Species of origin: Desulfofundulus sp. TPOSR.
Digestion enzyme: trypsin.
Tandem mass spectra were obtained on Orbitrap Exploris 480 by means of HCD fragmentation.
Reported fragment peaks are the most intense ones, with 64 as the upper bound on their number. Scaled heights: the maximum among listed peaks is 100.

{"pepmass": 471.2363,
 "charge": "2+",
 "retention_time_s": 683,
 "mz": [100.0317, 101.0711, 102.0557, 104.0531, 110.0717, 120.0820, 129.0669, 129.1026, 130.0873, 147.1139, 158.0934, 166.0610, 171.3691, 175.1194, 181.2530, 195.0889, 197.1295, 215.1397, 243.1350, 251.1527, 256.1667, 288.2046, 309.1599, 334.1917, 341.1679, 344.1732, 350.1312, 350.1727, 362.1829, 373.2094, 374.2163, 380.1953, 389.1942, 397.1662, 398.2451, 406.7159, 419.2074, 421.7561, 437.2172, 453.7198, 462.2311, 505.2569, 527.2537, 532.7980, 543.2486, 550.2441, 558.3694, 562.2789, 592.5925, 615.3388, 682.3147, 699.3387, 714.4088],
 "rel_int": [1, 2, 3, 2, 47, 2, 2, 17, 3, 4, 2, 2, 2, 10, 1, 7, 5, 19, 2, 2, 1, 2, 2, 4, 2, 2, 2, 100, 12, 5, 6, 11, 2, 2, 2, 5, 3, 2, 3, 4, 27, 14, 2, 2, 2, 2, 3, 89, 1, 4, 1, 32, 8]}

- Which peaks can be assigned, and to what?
  350.1727,y6++
562.2789,y5+
110.0717,imm. H
699.3387,y6+
462.2311,precursor-H2O++
215.1397,a2+
505.2569,y4+
362.1829,b3-H2O+
380.1953,b3+
175.1194,y1+
195.0889,int. HG
374.2163,y3+
406.7159,y7++
419.2074,b4-H2O+
102.0557,a1+
437.2172,b4+
251.1527,int. IH
550.2441,b5-H2O+
158.0934,y1-NH3+
243.1350,b2+
101.0711,imm. Q
397.1662,int. HGMA
104.0531,imm. M
682.3147,y6-NH3+

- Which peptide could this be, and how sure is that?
  EIHGMAQR (firm)

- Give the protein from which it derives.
  Indolepyruvate oxidoreductase subunit beta (GFC01_12635, A0A6N7ISJ4, Desulfofundulus thermobenzoicus), residues 42 to 49; number of other genes with the same peptide: 1.

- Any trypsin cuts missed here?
  There are none.

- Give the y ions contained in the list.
  y1, y3, y4, y5, y6 and y7.

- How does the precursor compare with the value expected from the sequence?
  The m/z calculates to 471.2347, so the error is +3.4 ppm.